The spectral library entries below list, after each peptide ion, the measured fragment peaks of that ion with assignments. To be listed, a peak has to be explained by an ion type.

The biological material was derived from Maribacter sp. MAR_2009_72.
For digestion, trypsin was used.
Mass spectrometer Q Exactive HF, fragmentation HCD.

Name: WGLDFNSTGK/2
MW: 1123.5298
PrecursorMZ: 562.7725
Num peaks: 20
84.081 14 imm K-NH3
86.097 100 imm L/I
120.081 28 imm F
129.102 26 y1-H2O
130.086 6 y1-NH3
147.113 13 y1
159.092 90 imm W
186.124 6 y2-H2O
201.124 10 internal-LD-CO
204.134 14 y2
229.118 9 internal-LD
244.108 31 b2
305.181 7 y3
392.215 14 y4
506.259 19 y5
554.258 17 prec-NH3++
653.325 43 y6
768.352 37 y7
881.433 20 y8
938.458 38 y9
Chance of being right: 0.99

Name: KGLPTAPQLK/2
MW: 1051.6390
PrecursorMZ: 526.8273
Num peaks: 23
74.060 14 imm T
84.081 100 imm K-NH3
86.097 47 imm L/I
101.107 7 a1
129.102 71 y1-H2O
130.086 18 y1-NH3
145.097 6 internal-TA-CO
147.112 34 y1
168.111 6 b2-H2O
169.098 11 b2-NH3
171.114 7 internal-GL
173.092 7 internal-TA
186.124 12 b2
226.119 11 internal-PQ
260.197 10 y2
281.198 11 b3-H2O
282.180 8 b3-NH3
299.207 26 b3
377.725 7 y7++
485.306 29 y4
754.443 60 y7
793.458 7 b8
924.542 15 y9
Chance of being right: 0.99

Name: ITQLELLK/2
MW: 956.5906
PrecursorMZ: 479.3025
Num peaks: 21
74.060 4 imm T
84.045 4 imm E-H2O
84.081 6 imm K-NH3
86.097 100 imm L/I
101.071 5 imm Q
129.102 10 y1-H2O
130.086 5 y1-NH3
147.112 10 y1
187.144 15 a2
197.128 4 b2-H2O
215.139 8 b2
230.114 3 internal-TQ
242.149 5 internal-QL
243.133 4 internal-LE
260.196 4 y2
356.219 3 internal-LEL
373.280 4 y3
615.408 8 y5
726.441 4 y6-NH3
743.464 6 y6
844.514 6 y7
Chance of being right: 0.99

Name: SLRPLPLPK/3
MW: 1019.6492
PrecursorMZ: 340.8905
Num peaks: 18
84.081 30 imm K-NH3
86.097 98 imm L/I
129.102 34 y1-H2O
130.086 8 y1-NH3
147.113 20 y1
173.128 34 a2
179.115 15 b3++
183.112 9 b2-H2O
183.149 17 internal-PL-CO
211.144 9 internal-PL
226.154 15 y2-H2O
227.656 9 y4++
244.165 100 y2
324.192 21 b6-NH3++
357.220 25 b3
454.303 24 y4
539.366 12 a5
567.359 38 b5
Chance of being right: 0.99